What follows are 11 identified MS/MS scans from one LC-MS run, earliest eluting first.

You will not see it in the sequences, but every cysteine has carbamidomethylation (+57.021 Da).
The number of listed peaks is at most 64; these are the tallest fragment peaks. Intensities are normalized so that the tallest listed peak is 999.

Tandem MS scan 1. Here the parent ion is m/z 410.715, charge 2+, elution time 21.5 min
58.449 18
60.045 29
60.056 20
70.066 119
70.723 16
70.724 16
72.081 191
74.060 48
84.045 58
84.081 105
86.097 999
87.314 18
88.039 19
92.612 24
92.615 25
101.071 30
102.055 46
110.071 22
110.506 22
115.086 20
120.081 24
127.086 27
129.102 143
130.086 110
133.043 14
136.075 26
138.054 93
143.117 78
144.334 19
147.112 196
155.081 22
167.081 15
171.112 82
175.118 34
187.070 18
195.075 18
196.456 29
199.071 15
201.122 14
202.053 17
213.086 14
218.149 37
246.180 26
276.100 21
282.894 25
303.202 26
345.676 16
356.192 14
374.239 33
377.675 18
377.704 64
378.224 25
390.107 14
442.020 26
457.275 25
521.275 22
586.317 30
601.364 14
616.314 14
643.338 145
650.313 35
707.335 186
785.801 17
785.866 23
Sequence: LGEM[+15.9949]AGVK (prob. 99%)
Molecular formula: C34H61N9O12S; Cleavages seen: 7 of 7; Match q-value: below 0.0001
Identified fragments: [(86.097, "imm. L/I"), (147.112, "y1"), (72.081, "imm. V"), (707.335, "y7"), (643.338, "y7-64"), (129.102, "y1-18"), (130.086, "y1-17"), (84.081, "imm. K-17"), (171.112, "b2"), (143.117, "a2"), (84.045, "imm. E-18"), (102.055, "imm. E"), (650.313, "y6"), (374.239, "y4"), (586.317, "y6-64"), (303.202, "y3"), (246.180, "y2"), (457.275, "y5-64"), (521.275, "y5"), (276.100, "internal-M[+15.9949]AG"), (187.070, "internal-GE")]

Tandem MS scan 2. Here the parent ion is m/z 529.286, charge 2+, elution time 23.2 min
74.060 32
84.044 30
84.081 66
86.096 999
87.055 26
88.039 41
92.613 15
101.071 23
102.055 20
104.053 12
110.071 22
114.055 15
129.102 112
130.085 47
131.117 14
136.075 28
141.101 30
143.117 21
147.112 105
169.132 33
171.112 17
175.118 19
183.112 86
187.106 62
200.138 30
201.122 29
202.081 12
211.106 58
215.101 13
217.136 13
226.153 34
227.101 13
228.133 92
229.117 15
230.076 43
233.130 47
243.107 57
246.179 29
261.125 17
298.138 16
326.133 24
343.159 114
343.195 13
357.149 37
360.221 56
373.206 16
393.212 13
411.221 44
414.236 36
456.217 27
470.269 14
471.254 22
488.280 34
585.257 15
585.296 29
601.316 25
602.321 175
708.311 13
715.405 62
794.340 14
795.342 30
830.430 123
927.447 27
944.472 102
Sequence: INDINQNVK (prob. 99%)
Molecular formula: C44H76N14O16; Cleavages seen: 8 of 8; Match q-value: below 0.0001
Identified fragments: [(86.096, "imm. L/I"), (602.321, "y5"), (830.430, "y7"), (343.159, "b3"), (129.102, "y1-18"), (147.112, "y1"), (944.472, "y8"), (228.133, "b2"), (84.081, "imm. K-17"), (715.405, "y6"), (211.106, "b2-17"), (243.107, "internal-NQ"), (360.221, "y3"), (130.085, "y1-17"), (230.076, "internal-ND"), (88.039, "imm. D"), (357.149, "internal-NQN"), (488.280, "y4"), (84.044, "imm. Q-17"), (200.138, "a2"), (201.122, "internal-DI-28"), (585.296, "y5-17"), (246.179, "y2"), (927.447, "y8-17"), (456.217, "internal-NQNV"), (87.055, "imm. N"), (326.133, "b3-17"), (101.071, "imm. Q"), (471.254, "y4-17"), (229.117, "internal-DI"), (470.269, "y4-18"), (343.195, "y3-17"), (202.081, "internal-ND-28")]

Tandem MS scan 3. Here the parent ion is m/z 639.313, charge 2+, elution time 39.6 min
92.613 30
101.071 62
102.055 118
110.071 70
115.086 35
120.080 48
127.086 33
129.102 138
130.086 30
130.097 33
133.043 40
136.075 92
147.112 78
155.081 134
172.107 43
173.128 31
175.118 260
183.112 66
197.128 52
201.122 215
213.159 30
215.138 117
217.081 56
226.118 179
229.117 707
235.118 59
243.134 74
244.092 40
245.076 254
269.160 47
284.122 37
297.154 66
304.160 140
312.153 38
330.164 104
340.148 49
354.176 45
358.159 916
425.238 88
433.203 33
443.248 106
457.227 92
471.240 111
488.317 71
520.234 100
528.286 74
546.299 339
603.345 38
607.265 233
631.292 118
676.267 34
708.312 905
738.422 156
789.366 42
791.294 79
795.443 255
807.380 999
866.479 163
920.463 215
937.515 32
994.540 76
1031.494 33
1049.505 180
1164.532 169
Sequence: IDEIVTSSEER (prob. 99%)
Molecular formula: C52H88N14O23; Cleavages seen: 10 of 10; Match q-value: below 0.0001
Identified fragments: [(807.380, "y7"), (358.159, "b3"), (708.312, "y6"), (229.117, "b2"), (175.118, "y1"), (245.076, "internal-DE"), (607.265, "y5"), (201.122, "a2"), (920.463, "y8"), (1049.505, "y9"), (1164.532, "y10"), (304.160, "y2"), (102.055, "imm. E"), (215.138, "internal-EI-28"), (471.240, "b4"), (443.248, "a4"), (330.164, "a3"), (520.234, "y4"), (457.227, "internal-DEIV"), (243.134, "internal-EI"), (217.081, "internal-SE"), (340.148, "b3-18"), (789.366, "y7-18"), (1031.494, "y9-18"), (433.203, "y3"), (213.159, "internal-IV")]
Apparently also in the isolation window: GEPGAAGPLGPAGAR/2 at m/z 639.33, with b3 284.122, y6 528.286, y8 738.422, y9 795.443, y10 866.479, y11 937.515, y12 994.540

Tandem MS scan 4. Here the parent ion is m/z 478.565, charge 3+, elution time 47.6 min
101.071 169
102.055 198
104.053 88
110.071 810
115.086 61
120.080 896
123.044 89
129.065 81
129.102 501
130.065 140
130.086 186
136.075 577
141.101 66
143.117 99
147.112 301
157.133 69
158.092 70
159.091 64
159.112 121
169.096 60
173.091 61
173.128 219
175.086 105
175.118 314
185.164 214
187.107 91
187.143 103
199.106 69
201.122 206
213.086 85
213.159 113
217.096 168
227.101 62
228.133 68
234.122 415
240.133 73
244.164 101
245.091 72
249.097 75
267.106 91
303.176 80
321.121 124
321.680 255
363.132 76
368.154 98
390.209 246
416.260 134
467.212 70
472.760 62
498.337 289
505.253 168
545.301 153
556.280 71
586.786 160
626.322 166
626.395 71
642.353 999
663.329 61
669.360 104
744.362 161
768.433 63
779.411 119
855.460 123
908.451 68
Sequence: NFYTEHPEIQR (prob. 99%)
Molecular formula: C64H92N18O20; Cleavages seen: 9 of 10; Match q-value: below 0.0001
Identified fragments: [(642.353, "y5"), (120.080, "imm. F"), (110.071, "imm. H"), (136.075, "imm. Y"), (234.122, "a2"), (175.118, "y1"), (321.680, "y5^2+"), (390.209, "y6^2+"), (102.055, "imm. E"), (101.071, "imm. Q"), (505.253, "y8^2+"), (586.786, "y9^2+"), (545.301, "y4"), (416.260, "y3"), (779.411, "y6"), (368.154, "internal-TEH"), (267.106, "internal-EH"), (303.176, "y2"), (249.097, "internal-EH-18"), (245.091, "b2-17"), (158.092, "y1-17"), (199.106, "internal-PE-28"), (908.451, "y7"), (227.101, "internal-PE")]

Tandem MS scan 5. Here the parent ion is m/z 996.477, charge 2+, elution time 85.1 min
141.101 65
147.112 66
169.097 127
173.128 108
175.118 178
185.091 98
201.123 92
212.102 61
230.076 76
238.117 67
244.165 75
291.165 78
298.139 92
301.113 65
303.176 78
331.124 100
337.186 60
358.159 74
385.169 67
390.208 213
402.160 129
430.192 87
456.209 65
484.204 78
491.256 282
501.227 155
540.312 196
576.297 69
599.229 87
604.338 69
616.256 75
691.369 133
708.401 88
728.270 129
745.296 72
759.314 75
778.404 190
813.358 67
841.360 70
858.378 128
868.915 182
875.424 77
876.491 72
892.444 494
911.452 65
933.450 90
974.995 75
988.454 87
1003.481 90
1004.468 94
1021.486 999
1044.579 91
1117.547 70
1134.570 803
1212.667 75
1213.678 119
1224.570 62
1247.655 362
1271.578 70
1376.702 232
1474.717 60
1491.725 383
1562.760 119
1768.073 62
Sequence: VTDNADELIENSSLTSQR (prob. 99%)
Molecular formula: C80H134N24O35; Cleavages seen: 15 of 17; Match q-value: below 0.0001
Identified fragments: [(1021.486, "y9"), (1134.570, "y10"), (892.444, "y8"), (1491.725, "y13"), (1247.655, "y11"), (491.256, "y4"), (1376.702, "y12"), (390.208, "y3"), (778.404, "y7"), (175.118, "y1"), (501.227, "b5"), (691.369, "y6"), (402.160, "internal-TDNA"), (728.270, "b7-17"), (858.378, "b8"), (1562.760, "y14"), (173.128, "a2"), (331.124, "internal-TDN"), (1004.468, "y9-17"), (201.123, "b2"), (298.139, "b3-18"), (1003.481, "y9-18"), (430.192, "b4"), (599.229, "b6-17"), (303.176, "y2"), (484.204, "b5-17"), (875.424, "y8-17"), (230.076, "internal-DN"), (616.256, "b6"), (358.159, "internal-DEL"), (745.296, "b7"), (1117.547, "y10-17"), (841.360, "b8-17"), (604.338, "y5"), (301.113, "internal-DNA")]

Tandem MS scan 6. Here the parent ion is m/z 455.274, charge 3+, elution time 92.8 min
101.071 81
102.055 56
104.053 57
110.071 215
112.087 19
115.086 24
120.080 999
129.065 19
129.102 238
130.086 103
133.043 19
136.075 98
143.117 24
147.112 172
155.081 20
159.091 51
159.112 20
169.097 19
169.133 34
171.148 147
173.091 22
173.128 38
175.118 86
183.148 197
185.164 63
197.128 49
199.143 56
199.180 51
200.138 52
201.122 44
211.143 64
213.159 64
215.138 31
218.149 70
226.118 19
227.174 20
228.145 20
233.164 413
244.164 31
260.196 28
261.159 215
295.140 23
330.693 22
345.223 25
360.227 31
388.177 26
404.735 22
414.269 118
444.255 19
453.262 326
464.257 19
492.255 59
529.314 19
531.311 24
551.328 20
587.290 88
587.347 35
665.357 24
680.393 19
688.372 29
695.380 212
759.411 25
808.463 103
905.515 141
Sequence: FLVVPLGSHPVAK (prob. 99%)
Molecular formula: C66H106N16O15; Cleavages seen: 10 of 12; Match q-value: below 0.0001
Identified fragments: [(120.080, "imm. F"), (233.164, "a2"), (453.262, "y9^2+"), (129.102, "y1-18"), (110.071, "imm. H"), (261.159, "b2"), (695.380, "y7"), (183.148, "internal-PL-28"), (147.112, "y1"), (171.148, "internal-VV-28"), (905.515, "y9"), (414.269, "y4"), (808.463, "y8"), (130.086, "y1-17"), (218.149, "y2"), (213.159, "internal-LV"), (211.143, "internal-PL"), (185.164, "internal-LV-28"), (492.255, "internal-PLGSH"), (199.143, "internal-VV"), (200.138, "y2-18"), (197.128, "internal-VP"), (201.122, "y2-17"), (169.133, "internal-VP-28"), (360.227, "b3"), (404.735, "y8^2+"), (159.112, "y3^2+"), (551.328, "y5"), (444.255, "y9-18^2+")]

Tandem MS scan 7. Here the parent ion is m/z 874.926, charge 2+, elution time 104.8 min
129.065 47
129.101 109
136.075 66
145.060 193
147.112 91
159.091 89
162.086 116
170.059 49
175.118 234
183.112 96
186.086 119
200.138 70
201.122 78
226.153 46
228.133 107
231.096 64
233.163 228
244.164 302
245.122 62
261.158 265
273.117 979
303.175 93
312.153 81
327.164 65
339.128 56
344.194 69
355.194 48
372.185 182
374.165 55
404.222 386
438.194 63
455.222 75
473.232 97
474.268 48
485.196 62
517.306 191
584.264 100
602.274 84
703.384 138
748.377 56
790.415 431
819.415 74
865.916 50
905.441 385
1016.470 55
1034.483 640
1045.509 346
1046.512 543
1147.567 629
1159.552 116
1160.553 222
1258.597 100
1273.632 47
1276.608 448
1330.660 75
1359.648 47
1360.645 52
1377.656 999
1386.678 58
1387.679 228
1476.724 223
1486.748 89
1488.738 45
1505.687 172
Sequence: SGQVTELEDSWITQR (prob. 99%)
Molecular formula: C74H117N21O28; Cleavages seen: 13 of 14; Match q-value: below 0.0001
Identified fragments: [(1377.656, "y11"), (273.117, "b3"), (1034.483, "y8"), (1147.567, "y9"), (1276.608, "y10"), (790.415, "y6"), (404.222, "y3"), (905.441, "y7"), (175.118, "y1"), (1476.724, "y12"), (145.060, "b2"), (517.306, "y4"), (372.185, "b4"), (703.384, "y5"), (186.086, "internal-GQ"), (228.133, "internal-QV"), (1258.597, "y10-18"), (584.264, "b6-18"), (473.232, "b5"), (183.112, "internal-VT-18"), (303.175, "y2"), (159.091, "imm. W"), (602.274, "b6"), (201.122, "internal-VT"), (455.222, "b5-18"), (200.138, "internal-QV-28"), (344.194, "a4"), (231.096, "internal-TE"), (245.122, "a3"), (1016.470, "y8-18"), (1360.645, "y11-18 isotope"), (865.916, "precursor-18^2+"), (1359.648, "y11-18")]
Apparently also in the isolation window: IFVGGLNPEATEETIR/2 at m/z 873.46, with b2 261.158, b5 474.268, y6 748.377, y7 819.415, y9 1045.509, y10 1159.552, y13 1386.678

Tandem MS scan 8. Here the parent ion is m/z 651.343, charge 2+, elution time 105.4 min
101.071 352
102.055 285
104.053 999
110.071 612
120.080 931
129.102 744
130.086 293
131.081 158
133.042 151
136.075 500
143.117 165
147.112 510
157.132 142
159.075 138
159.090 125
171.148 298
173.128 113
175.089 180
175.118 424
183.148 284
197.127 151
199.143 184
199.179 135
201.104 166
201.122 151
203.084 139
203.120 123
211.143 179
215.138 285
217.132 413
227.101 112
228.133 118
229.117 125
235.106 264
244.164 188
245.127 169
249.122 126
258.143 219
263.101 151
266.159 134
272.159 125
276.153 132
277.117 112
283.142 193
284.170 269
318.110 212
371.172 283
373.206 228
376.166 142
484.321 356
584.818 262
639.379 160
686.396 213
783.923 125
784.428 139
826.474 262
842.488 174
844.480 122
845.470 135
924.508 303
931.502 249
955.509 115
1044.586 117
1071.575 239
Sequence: CPLSLQDLVEK (prob. 90%)
Molecular formula: C56H96N14O19S; Cleavages seen: 4 of 10; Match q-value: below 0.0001
Identified fragments: [(129.102, "y1-18"), (147.112, "y1"), (101.071, "imm. Q"), (130.086, "y1-17"), (102.055, "imm. E"), (371.172, "b3"), (931.502, "y8"), (258.143, "y2-18"), (133.042, "a1"), (276.153, "y2"), (1044.586, "y9")]

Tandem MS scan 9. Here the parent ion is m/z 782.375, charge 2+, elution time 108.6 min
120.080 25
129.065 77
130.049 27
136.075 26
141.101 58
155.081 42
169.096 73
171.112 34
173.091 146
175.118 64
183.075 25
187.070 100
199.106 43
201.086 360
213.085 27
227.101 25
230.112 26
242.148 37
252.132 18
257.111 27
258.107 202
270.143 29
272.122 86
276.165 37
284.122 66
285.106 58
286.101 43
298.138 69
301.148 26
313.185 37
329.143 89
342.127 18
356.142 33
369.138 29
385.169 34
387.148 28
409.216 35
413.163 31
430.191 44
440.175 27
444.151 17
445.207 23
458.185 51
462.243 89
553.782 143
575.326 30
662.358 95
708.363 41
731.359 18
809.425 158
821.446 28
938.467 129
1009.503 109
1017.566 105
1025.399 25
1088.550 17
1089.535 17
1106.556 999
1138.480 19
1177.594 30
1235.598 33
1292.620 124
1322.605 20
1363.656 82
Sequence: AEAGEPAEFSIWTR (prob. 99%)
Molecular formula: C70H102N18O23; Cleavages seen: 12 of 13; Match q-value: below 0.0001
Identified fragments: [(1106.556, "y9"), (201.086, "b2"), (258.107, "internal-EAG"), (809.425, "y6"), (173.091, "a2"), (553.782, "y9^2+"), (938.467, "y7"), (1292.620, "y11"), (1009.503, "y8"), (187.070, "internal-GE"), (662.358, "y5"), (462.243, "y3"), (329.143, "b4"), (272.122, "b3"), (1363.656, "y12"), (129.065, "internal-AG"), (169.096, "internal-PA"), (298.138, "internal-EPA"), (284.122, "internal-GEP"), (175.118, "y1"), (141.101, "internal-PA-28"), (458.185, "b5"), (430.191, "a5"), (199.106, "internal-EP-28"), (276.165, "y2"), (1235.598, "y10"), (575.326, "y4"), (387.148, "internal-EAGE"), (440.175, "b5-18"), (301.148, "a4"), (183.075, "b2-18"), (227.101, "internal-EP"), (120.080, "imm. F"), (445.207, "internal-PAEF"), (1088.550, "y9-18"), (1089.535, "y9-17")]

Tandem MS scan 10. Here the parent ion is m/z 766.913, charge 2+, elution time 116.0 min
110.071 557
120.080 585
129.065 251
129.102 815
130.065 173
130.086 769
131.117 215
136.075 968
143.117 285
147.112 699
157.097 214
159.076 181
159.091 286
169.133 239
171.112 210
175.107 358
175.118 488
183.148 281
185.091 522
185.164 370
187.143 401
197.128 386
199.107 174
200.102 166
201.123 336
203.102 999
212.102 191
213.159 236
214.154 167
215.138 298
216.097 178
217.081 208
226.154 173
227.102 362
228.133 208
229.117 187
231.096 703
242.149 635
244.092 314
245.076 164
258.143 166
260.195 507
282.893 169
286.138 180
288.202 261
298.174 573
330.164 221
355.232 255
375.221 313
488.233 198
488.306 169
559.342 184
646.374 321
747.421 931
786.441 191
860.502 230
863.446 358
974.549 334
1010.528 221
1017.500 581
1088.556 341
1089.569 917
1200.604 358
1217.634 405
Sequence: TTIQDNITSALDIK (prob. 99%)
Molecular formula: C65H113N17O25; Cleavages seen: 12 of 13; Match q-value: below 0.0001
Identified fragments: [(203.102, "b2"), (747.421, "y7"), (1089.569, "y10"), (129.102, "y1-18"), (130.086, "y1-17"), (147.112, "y1"), (298.174, "b3-18"), (185.091, "b2-18"), (260.195, "y2"), (1217.634, "y11"), (175.107, "a2"), (1200.604, "y11-17"), (974.549, "y9"), (646.374, "y6"), (375.221, "y3"), (860.502, "y8"), (559.342, "y5"), (488.306, "y4")]

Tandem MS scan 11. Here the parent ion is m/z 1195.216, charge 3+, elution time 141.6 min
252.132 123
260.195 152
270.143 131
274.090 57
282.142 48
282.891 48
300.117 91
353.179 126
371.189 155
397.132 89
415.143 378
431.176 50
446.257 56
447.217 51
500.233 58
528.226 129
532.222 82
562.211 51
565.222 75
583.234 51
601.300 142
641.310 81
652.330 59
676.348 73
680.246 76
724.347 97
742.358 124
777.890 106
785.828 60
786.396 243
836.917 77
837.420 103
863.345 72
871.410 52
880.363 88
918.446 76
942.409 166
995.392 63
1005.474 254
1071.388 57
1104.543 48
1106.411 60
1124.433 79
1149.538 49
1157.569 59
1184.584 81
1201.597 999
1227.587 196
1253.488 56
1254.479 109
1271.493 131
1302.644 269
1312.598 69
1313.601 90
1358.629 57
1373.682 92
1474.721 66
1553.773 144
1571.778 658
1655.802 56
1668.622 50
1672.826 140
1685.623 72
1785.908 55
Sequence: SIDDTSNFDEFPDSDILTPTATPVSNQTEADLK (prob. 99%)
Molecular formula: C153H235N37O62; Cleavages seen: 20 of 32; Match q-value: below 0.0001
Identified fragments: [(1201.597, "y11"), (1571.778, "y15"), (415.143, "internal-PDSD"), (1302.644, "y12"), (1005.474, "y9"), (786.396, "y15^2+"), (371.189, "internal-TPTA"), (260.195, "y2"), (1553.773, "y15-18"), (601.300, "y11^2+"), (1672.826, "y16"), (270.143, "internal-PTA"), (1271.493, "b11"), (528.226, "internal-PDSDI"), (252.132, "internal-PTA-18"), (1254.479, "b11-17"), (837.420, "y16^2+ isotope"), (1373.682, "y13"), (300.117, "internal-PDS"), (880.363, "b8"), (532.222, "b5"), (641.310, "internal-PDSDIL"), (1124.433, "b10"), (836.917, "y16^2+"), (918.446, "y8"), (676.348, "y6"), (1685.623, "b15"), (1474.721, "y14"), (995.392, "b9"), (1106.411, "b10-18"), (1253.488, "b11-18"), (446.257, "y4"), (1655.802, "y16-17"), (1785.908, "y17"), (431.176, "b4"), (1668.622, "b15-17"), (1104.543, "y10")]

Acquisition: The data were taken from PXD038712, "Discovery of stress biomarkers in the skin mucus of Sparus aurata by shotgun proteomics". This sample is of Sparus aurata origin. Conditions of this sample: material: skin mucus; treatment: hypoxia. Protease for the digest: trypsin. The data come from Q Exactive.